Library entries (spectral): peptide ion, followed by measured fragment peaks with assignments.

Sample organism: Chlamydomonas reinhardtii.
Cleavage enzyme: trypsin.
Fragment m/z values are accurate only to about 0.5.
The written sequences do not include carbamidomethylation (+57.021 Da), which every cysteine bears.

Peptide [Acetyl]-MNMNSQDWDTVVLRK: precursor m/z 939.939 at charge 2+
	767.68|100.0
	715.58|62.3 (y_6)
	1016.67|60.4 (y_8)
	922.63|36.1
	768.59|36.0
	853.68|30.7 (y_14++)
	1131.72|30.6 (y_9)
	1346.77|30.5 (y_11)
	1147.41|26.9 (b_9-NH3)
	830.57|26.5 (y_7)
	515.41|25.5 (y_4)
	1017.69|24.5 (y_8 iso1)
	921.67|23.3
	845.09|21.1
	1019.91|20.0
	796.66|18.9 (y_13++)
	1460.83|18.7 (y_12)
	1347.72|18.5 (y_11 iso1)
	620.27|15.5 (b_5)
	1259.75|13.7 (y_10)
	1146.48|13.0 (b_9-H2O)
	1022.58|12.3
	416.36|12.0 (y_3)
	1461.85|11.9 (y_12 iso1)
	716.56|11.4 (y_6 iso1)
	1132.70|11.3 (y_9 iso1)
	931.58|11.1
	831.58|10.8 (y_7 iso1)
	846.25|10.8
	1148.44|10.7 (b_9-NH3 iso1)
	913.25|10.3
	863.42|10.3 (b_7)
	1049.46|10.3 (b_8)
	516.37|9.6 (y_4 iso1)
	690.30|9.1
	1069.39|9.0
	930.74|8.9
	673.98|8.6 (y_11++)
	991.42|8.6
	614.49|8.6 (y_5)
	1113.63|8.3 (y_9-H2O)
	730.57|8.0
	288.11|7.7 (b_2)
	1023.46|7.7
	1260.68|7.5 (y_10 iso1)
	1120.99|7.5
	1021.71|7.3
	983.25|7.3
	731.37|7.2
	904.55|7.1
	973.10|7.1
	900.19|7.1
	840.75|7.1
	419.19|6.9 (b_3)
	1329.74|6.8 (y_11-NH3)
	998.61|6.8 (y_8-H2O)
	1443.88|6.6 (y_12-NH3)
	1732.87|6.4 (b_14)
	918.29|6.4
	824.19|6.2
	836.39|5.9
	1226.77|5.9
	1242.82|5.9
	725.26|5.8
	769.73|5.6
	387.28|5.6
	1237.33|5.5
	673.24|5.5
	1032.34|5.5 (b_8-NH3)
	726.05|5.5
	1050.52|5.3 (b_8 iso1)
	914.23|5.2
	829.41|5.2
	587.51|5.2
	1733.91|5.2 (b_14 iso1)
	1031.31|5.1
	1053.94|5.1
	533.24|5.0 (b_4)
	999.60|4.9
	1003.58|4.9
	975.08|4.8
	888.63|4.8
	927.20|4.7
	1265.65|4.7 (b_10)
	1230.55|4.7
	982.27|4.7
	883.73|4.7
	1018.63|4.6
	812.53|4.6 (y_7-H2O)
	825.28|4.5
	1328.78|4.5 (y_11-H2O)
	1020.75|4.4
	873.11|4.3
	847.23|4.3
	1151.90|4.3
	860.33|4.2
	656.28|4.1
	1130.42|4.1
	1114.70|4.1
	523.25|4.0
Est. probability: 99%

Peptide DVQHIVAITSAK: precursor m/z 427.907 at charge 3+
	419.31|100.0
	541.53|79.6
	534.43|67.4 (y_10++)
	532.08|52.0
	636.32|47.2
	346.65|44.9 (b_6++)
	526.06|44.4
	410.20|42.1
	409.22|40.0
	489.25|36.6 (b_9++)
	590.43|36.0 (y_6)
	332.83|33.3
	418.50|32.0
	397.82|30.1
	401.02|27.6
	401.95|24.6
	390.44|23.8
	519.29|23.5 (y_5)
	372.04|22.4
	373.05|21.7
	585.51|17.9
	518.42|17.6
	532.75|17.5 (b_10++)
	382.23|17.1 (b_7++)
	493.71|16.1
	637.33|15.8
	219.07|15.5
	529.26|15.2
	391.26|14.8
	191.13|14.7
	535.23|14.3
	362.26|13.8
	187.11|13.7 (a_2)
	610.39|13.4
	591.40|13.2 (y_6 iso1)
	576.52|12.9
	542.41|12.5
	406.25|11.4 (y_4)
	437.41|11.1
	593.26|11.1 (b_5)
	548.26|10.6
	215.14|9.9 (b_2)
	345.63|9.8
	517.38|9.7
	461.20|9.5
	488.45|9.2
	318.75|9.2
	436.49|9.0
	416.22|8.9
	400.08|8.7
	373.93|8.7
	491.86|8.7
	367.26|8.6
	421.35|8.6
	308.00|8.6
	171.08|8.5
	199.16|8.3
	560.36|8.3
	415.24|8.1
	392.13|8.1
	490.25|8.1
	525.06|8.0
	414.27|7.9
	396.25|7.8
	516.38|7.3
	366.15|7.3
	337.36|7.2
	460.40|7.1
	589.42|7.1
	475.28|7.0
	411.20|6.8
	520.40|6.7 (y_5 iso1)
	295.53|6.6
	507.91|6.5
	246.15|6.4
	322.47|6.2
	305.38|6.0
	412.30|6.0
	470.41|5.8 (y_9++)
	494.39|5.7
	465.18|5.5
	381.31|5.5
	368.36|5.3
	323.79|5.2
	466.08|5.1
	462.15|5.1
	413.39|5.0
	407.19|5.0
	417.32|4.9
	588.63|4.8
	539.46|4.8
	587.36|4.8
	763.43|4.7 (b_7)
	420.43|4.7
	536.71|4.7
	509.76|4.6
	570.86|4.6
	577.22|4.4
	556.83|4.4
	480.86|4.4
Est. probability: 99%

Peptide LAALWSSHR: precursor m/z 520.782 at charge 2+
	532.87|100.0
	672.36|36.9 (y_5)
	428.86|29.9 (y_7++)
	511.55|28.3 (precursor-H2O++)
	480.29|28.2
	486.25|20.6 (y_4)
	256.15|14.5 (b_3)
	673.32|11.5 (y_5 iso1)
	582.49|10.8
	785.48|8.7 (y_6)
	449.87|8.5
	185.13|8.0 (b_2)
	464.26|7.8
	512.35|7.5
	388.28|7.5
	502.41|7.4
	638.89|7.3
	503.28|7.3
	452.28|7.2
	389.24|6.6
	856.50|6.3 (y_7)
	399.26|6.2 (y_3)
	341.22|6.2
	381.17|6.0
	508.81|5.9
	393.22|5.4
	504.19|5.1
	487.29|5.1 (y_4 iso1)
	633.28|5.0
	634.28|4.8
	369.31|4.7 (b_4)
	510.36|4.4
	464.89|4.3
	336.76|4.2
	555.36|4.1 (b_5)
	459.20|3.9
	390.24|3.8
	514.10|3.8
	484.29|3.7
	713.82|3.6
	506.25|3.4
	488.30|3.3
	632.34|3.3
	857.49|3.3 (y_7 iso1)
	496.69|3.1
	534.15|3.0
	419.84|3.0
	675.91|2.9
	786.50|2.9 (y_6 iso1)
	513.15|2.9
	505.12|2.8
	489.33|2.7
	257.13|2.6
	466.20|2.6
	485.06|2.5
	866.61|2.4 (b_8)
	442.29|2.4
	535.12|2.3
	418.97|2.3
	756.54|2.3
	498.47|2.2
	211.23|2.2
	654.37|2.2 (y_5-H2O)
	556.64|2.2
	732.42|2.2
	481.38|2.1
	617.51|2.1
	643.34|2.1
	783.36|2.0
	175.07|2.0
	507.52|1.9
	281.14|1.9
	665.45|1.9
	827.55|1.9
	393.87|1.9
	471.36|1.9
	458.33|1.8
	456.32|1.8
	300.16|1.8
	312.14|1.8
	599.45|1.8
	454.35|1.7
	674.93|1.7
	493.58|1.7
	157.05|1.7
	476.13|1.7
	439.11|1.6
	400.42|1.6 (y_3 iso1)
	527.33|1.6
	652.36|1.6
	397.18|1.6
	655.37|1.6
	624.41|1.6
	353.10|1.6
	714.77|1.5
	490.43|1.5
	571.83|1.5
	651.35|1.5
	608.62|1.5
	598.64|1.4
Est. probability: 99%

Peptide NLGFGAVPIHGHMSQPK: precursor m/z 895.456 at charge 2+
	1131.65|100.0 (y_10)
	694.23|92.0
	695.30|77.6
	1389.82|74.3
	1132.65|70.2 (y_10 iso1)
	649.05|57.6
	825.84|36.2
	1390.81|34.1
	732.51|32.8
	642.38|28.3 (b_7-NH3)
	649.94|21.0
	878.58|20.7
	1133.67|19.4
	925.10|18.3
	877.74|16.8
	827.93|16.7
	886.78|16.6 (precursor-H2O++)
	543.27|16.6 (b_6-NH3)
	926.06|15.6
	782.45|14.9
	921.66|12.3 (y_8)
	826.57|11.1
	714.32|10.9
	781.78|10.7
	1391.78|10.2
	1099.65|10.1
	659.38|9.8 (b_7)
	978.56|9.6 (a_10)
	1084.43|9.5
	838.70|9.4 (y_16++)
	367.25|9.4
	1100.88|9.4
	710.54|9.2
	887.53|9.2
	643.45|9.1 (b_7-NH3 iso1)
	943.61|9.0
	773.99|9.0 (b_15++)
	999.64|8.8
	1389.02|8.7
	1546.91|8.6 (b_15)
	1029.21|8.6
	784.40|8.5 (y_7)
	884.76|8.4
	1120.44|8.4
	1547.90|8.2 (b_15 iso1)
	1080.83|8.1
	713.57|7.9
	885.47|7.9
	1230.81|7.8
	1001.86|7.8
	685.41|7.7
	1359.88|7.4
	754.12|7.4
	1265.81|7.3
	1387.85|7.3
	805.53|7.3
	566.45|7.2 (y_10++)
	822.02|7.0
	641.36|7.0 (b_7-H2O)
	1231.74|6.9
	515.30|6.5
	680.14|6.4
	843.18|6.3
	753.26|6.3
	873.65|6.2
	696.37|6.1
	881.67|6.1
	1043.60|6.1
	1358.77|6.1 (y_13)
	1266.78|6.1
	783.06|6.0
	1007.62|6.0
	1096.72|5.9
	922.57|5.9 (y_8 iso1)
	1098.86|5.8
	979.75|5.7
	971.22|5.6
	686.38|5.6
	1113.66|5.6 (y_10-H2O)
	1449.88|5.6
	807.35|5.5
	763.02|5.5
	1448.90|5.5
	734.04|5.3
	850.54|5.3
	544.20|5.3 (b_6-NH3 iso1)
	837.66|5.2
	847.16|5.1
	1242.55|5.1
	756.04|5.1
	869.61|5.0 (b_9)
	560.42|5.0 (b_6)
	867.16|5.0
	765.90|5.0
	880.57|4.9
	1301.72|4.8 (y_12)
	854.71|4.8
	633.55|4.8
	818.21|4.7
	1085.77|4.7
Est. probability: 99%

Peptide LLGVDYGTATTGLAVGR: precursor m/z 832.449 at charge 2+
	787.06|100.0
	1003.65|86.1 (y_11)
	1281.72|80.5 (y_13)
	1055.27|60.1
	926.83|53.9
	774.51|52.5 (y_8)
	1166.69|51.4 (y_12)
	693.64|49.3
	973.84|45.7
	814.30|44.5
	925.88|44.5
	972.79|43.1
	970.83|40.3
	533.25|39.7
	845.58|36.9 (y_9)
	943.93|35.4
	572.37|35.0 (y_6)
	1004.62|35.0 (y_11 iso1)
	673.45|34.8 (y_7)
	903.58|33.3
	1282.72|32.9 (y_13 iso1)
	902.53|32.8
	1113.73|31.7
	775.57|29.7 (y_8 iso1)
	946.59|28.0 (y_10)
	823.52|27.2 (precursor-H2O++)
	899.71|27.0
	971.76|25.7
	780.04|23.8
	1020.58|23.4
	944.64|22.8
	402.31|22.4 (y_4)
	890.62|21.5 (b_9)
	1167.66|20.9 (y_12 iso1)
	947.78|20.9 (y_10 iso1)
	819.65|20.0
	710.32|19.6
	815.09|18.9
	901.67|18.9
	1114.76|18.4
	719.54|18.3 (y_15++)
	878.98|18.2
	661.40|18.0 (b_6)
	1112.67|17.3
	760.26|16.6
	1192.76|15.0
	985.64|14.9 (y_11-H2O)
	781.11|14.4
	872.59|14.3 (b_9-H2O)
	1432.88|14.2 (b_15)
	889.08|14.1
	534.28|14.1
	1263.72|13.9 (y_13-H2O)
	694.42|13.9
	1437.82|13.5 (y_15)
	718.51|13.3 (b_7)
	980.83|13.2
	498.31|13.2 (b_5)
	964.71|13.2
	846.57|12.7 (y_9 iso1)
	355.29|12.3 (a_4)
	1193.75|11.9
	331.26|11.7 (y_3)
	711.03|11.7
	805.67|11.3
	548.39|11.3
	888.17|11.2
	1018.90|11.0
	1414.84|10.7 (b_15-H2O)
	801.51|10.5 (b_8-H2O)
	759.52|10.1
	908.30|10.1
	674.45|10.0 (y_7 iso1)
	1021.50|9.8
	1054.36|9.7
	1262.75|9.6 (b_13)
	924.80|9.2
	822.76|9.2
	557.43|9.0
	1092.62|9.0 (b_11)
	820.72|9.0
	1433.88|8.9 (b_15 iso1)
	1074.64|8.9 (b_11-H2O)
	921.09|8.8
	1333.79|8.8 (b_14)
	1056.28|8.7
	515.32|8.6 (y_5)
	1264.72|8.5
	385.29|8.1 (y_4-NH3)
	1438.82|8.0 (y_15 iso1)
	633.52|8.0 (a_6)
	909.01|7.9
	891.54|7.9 (b_9 iso1)
	1070.89|7.8
	1191.72|7.8
	796.94|7.8
	1111.78|7.7
	965.67|7.7
	951.75|7.6
	783.42|7.6
Est. probability: 99%

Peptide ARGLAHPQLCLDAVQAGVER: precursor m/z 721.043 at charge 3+
	606.38|100.0 (b_6)
	778.63|82.7 (y_14++)
	703.28|56.2 (b_7)
	666.97|35.7 (b_12++)
	944.51|33.4 (y_9 or b_9)
	752.20|27.6 (b_14++)
	882.58|27.4 (y_16++)
	659.33|25.9 (y_6)
	472.88|24.3 (b_9++ or y_9++)
	829.51|24.1 (y_8)
	542.21|22.5
	416.18|22.4 (b_8++)
	607.43|22.4 (b_6 iso1)
	783.40|21.8
	1217.66|18.9 (b_11 or y_11)
	702.30|17.9 (b_13++)
	779.47|17.9
	711.66|16.7
	531.29|16.6 (y_5)
	851.57|16.2 (b_16++)
	1057.62|15.5 (y_10)
	552.76|15.2 (b_10++)
	712.49|15.1
	709.63|13.7
	460.26|13.5 (y_4)
	609.44|13.4 (y_11++ or b_11++)
	758.41|13.4 (y_7)
	1330.80|13.0 (y_12)
	816.04|12.4 (b_15++)
	945.54|12.4
	553.42|11.8
	578.38|11.5 (a_6)
	1331.86|11.1 (y_12 iso1)
	538.93|11.0
	641.25|10.6 (y_6-H2O)
	672.56|10.5
	1120.65|10.2
	657.90|10.2
	667.85|10.2
	416.81|10.2
	1218.70|9.9
	704.63|9.9
	642.27|9.7
	660.37|9.0 (y_6 iso1)
	763.65|8.9
	545.75|8.7
	975.59|8.6
	899.61|8.5
	761.04|7.8
	770.49|7.5
	507.43|7.4
	830.51|7.4 (y_8 iso1)
	694.73|7.3
	769.69|7.3
	595.48|7.0
	469.26|6.9 (b_5)
	700.83|6.9
	898.65|6.9
	967.63|6.7 (y_18++)
	626.77|6.5
	881.61|6.5
	543.20|6.4
	562.60|6.4
	620.31|6.3
	804.22|6.2
	1058.67|6.1 (y_10 iso1)
	688.85|6.0
	900.64|6.0
	1119.62|5.9
	699.62|5.8
	909.90|5.8
	801.53|5.7
	784.45|5.6
	666.17|5.6
	880.55|5.5
	361.10|5.5
	1265.77|5.5
	304.04|5.5
	601.68|5.3
	759.51|5.3 (y_7 iso1)
	634.50|5.3
	799.45|5.3
	519.43|5.1
	847.56|4.9
	929.64|4.9 (b_18++)
	852.43|4.9
	879.56|4.9
	705.92|4.9
	559.35|4.8
	653.94|4.8
	831.47|4.8
	226.20|4.8
	563.86|4.8
	827.75|4.7
	994.73|4.7
	430.25|4.7
	608.51|4.7
	1009.73|4.7
	937.37|4.6
	560.29|4.5
Est. probability: 99%